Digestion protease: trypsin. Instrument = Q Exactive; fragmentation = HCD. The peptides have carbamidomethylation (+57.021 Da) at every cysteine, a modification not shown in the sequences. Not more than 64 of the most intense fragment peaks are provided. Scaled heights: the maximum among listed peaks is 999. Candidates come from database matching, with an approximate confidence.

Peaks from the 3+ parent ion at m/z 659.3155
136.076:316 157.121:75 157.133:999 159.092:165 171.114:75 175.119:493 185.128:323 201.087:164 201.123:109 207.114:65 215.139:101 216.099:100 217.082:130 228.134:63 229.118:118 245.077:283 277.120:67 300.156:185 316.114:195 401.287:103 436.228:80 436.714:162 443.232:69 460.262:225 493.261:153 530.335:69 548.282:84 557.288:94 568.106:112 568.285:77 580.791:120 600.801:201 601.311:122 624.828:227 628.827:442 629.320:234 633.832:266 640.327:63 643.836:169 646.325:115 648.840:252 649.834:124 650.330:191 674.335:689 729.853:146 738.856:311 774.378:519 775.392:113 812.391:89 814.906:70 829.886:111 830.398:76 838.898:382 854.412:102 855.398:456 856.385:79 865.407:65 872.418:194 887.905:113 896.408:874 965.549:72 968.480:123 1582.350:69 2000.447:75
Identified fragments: 175.119 [y(1) +R], 460.262 [y(3) +RE], 646.325 [y(5) +AD], 872.418 [y(7) +PE], 436.714 [y(7)++], 493.261 [y(8)++ +L], 557.288 [y(9)++ +Q], 600.801 [y(10)++ +S], 674.335 [y(11)++ +F], 738.856 [y(12)++ +E], 774.378 [y(13)++ +A], 838.898 [y(14)++ +E], 896.408 [y(15)++ +D], 185.128 [b(2) +AL], 300.156 [b(3) +D], 443.232 [y(3)-NH3], 854.412 [y(7)-H2O], 855.398 [y(7)-NH3], 968.480 [y(8)-NH3], 548.282 [y(9)-H2O++], 729.853 [y(12)-H2O++], 829.886 [y(14)-H2O++], 157.133 [a(2)], 201.087 [internal EA], 201.123 [internal LD-CO], 216.099 [internal SQ], 217.082 [internal DE-CO], 229.118 [internal LD], 245.077 [internal DE], 277.120 [internal EF], 316.114 [internal DEA]
Hits:
#1 ALDEAEFSQLPEADRER (prob. 0.99)
Modifications: none
Calculated monoisotopic mass: 1974.9283 Da
Mass error: -1.8 ppm
Backbone bonds with an ion: 12 of 16
Neutral mass: 1974.925 Da
Order not shown by the fragments: A1-L2, P11-E12, A13-D14, R15-E16